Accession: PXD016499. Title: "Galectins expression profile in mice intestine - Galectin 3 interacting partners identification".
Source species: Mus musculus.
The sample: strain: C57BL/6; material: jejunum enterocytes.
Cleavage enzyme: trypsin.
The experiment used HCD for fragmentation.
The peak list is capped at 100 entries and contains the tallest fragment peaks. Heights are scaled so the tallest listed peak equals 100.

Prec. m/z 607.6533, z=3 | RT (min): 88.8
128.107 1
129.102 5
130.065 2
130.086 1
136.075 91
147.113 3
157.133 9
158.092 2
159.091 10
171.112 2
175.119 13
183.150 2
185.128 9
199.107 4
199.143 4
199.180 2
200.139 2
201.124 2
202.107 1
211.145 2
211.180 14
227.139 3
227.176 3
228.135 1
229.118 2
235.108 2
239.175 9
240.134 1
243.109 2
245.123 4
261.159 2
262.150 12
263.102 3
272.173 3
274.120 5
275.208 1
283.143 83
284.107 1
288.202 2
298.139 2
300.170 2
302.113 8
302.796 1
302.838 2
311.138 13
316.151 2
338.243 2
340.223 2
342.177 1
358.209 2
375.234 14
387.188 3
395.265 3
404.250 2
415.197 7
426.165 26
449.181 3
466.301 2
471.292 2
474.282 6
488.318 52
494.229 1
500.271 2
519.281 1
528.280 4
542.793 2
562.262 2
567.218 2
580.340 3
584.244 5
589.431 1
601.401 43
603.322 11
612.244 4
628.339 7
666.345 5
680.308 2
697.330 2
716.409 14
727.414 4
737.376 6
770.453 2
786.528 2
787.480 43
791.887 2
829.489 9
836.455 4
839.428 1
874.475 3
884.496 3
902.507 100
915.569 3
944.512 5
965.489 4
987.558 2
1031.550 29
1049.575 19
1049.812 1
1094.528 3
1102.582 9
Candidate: (+26.02)-VLVGANFEEVAFDEKK (confidence 0.40)
Measured neutral mass: 1819.938 Da
Ions assigned: 129.102 is y1-H2O; 130.086 is y1-NH3; 147.113 is y1; 211.180 is a2; 239.175 is b2; 275.208 is y2; 338.243 is b3; 395.265 is b4; 404.250 is y3; 466.301 is b5; 519.281 is y4; 580.340 is b6; 666.345 is y5; 727.414 is b7; 737.376 is y6; 791.887 is y14++; 836.455 is y7; 839.428 is b8-NH3; 965.489 is y8; 1094.528 is y9